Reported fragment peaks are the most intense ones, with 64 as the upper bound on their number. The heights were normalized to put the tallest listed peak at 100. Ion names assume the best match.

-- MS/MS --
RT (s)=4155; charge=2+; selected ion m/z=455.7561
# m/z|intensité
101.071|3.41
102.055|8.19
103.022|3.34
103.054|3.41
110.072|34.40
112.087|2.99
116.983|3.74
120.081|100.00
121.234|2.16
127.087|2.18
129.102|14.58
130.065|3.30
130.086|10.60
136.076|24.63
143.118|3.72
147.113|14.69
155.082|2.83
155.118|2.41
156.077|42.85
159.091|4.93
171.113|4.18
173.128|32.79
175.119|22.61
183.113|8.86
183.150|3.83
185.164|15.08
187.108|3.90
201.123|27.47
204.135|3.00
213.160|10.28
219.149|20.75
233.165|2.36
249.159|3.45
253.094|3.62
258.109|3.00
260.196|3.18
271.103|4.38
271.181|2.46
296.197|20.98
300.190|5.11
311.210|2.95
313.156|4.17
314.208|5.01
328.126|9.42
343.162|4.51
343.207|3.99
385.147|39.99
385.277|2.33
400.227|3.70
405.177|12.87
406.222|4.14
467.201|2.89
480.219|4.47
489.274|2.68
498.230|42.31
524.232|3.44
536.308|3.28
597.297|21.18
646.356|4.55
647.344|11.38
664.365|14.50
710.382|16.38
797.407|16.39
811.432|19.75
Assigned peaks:
ion	m/z
imm H	110.072
int(LG-CO)	143.118
y1	156.077
int(LG)	171.113
a2	173.128
b2-H2O	183.113
int(LV-CO)	185.164
b2	201.123
int(LV)	213.160
y2-H2O	253.094
y2	271.103
b3-H2O	296.197
int(SLV)	300.190
b3	314.208
y3	328.126
int(LGGD)	343.162
y4	385.147
y5-H2O	480.219
y5	498.230
y6	597.297
y7	710.382
y8	797.407
Rank 1: ISLVLGGDH
ID confidence: probable
Monoisotopic mass: 909.4920 Da; Precursor error: +6.2 ppm; Protein's organism: Homo sapiens; Observed mass: 909.498 Da

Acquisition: This one is from Homo sapiens. Experimental condition: method: Q Exactive, LC-MS/MS. Which fragmentation method? HCD.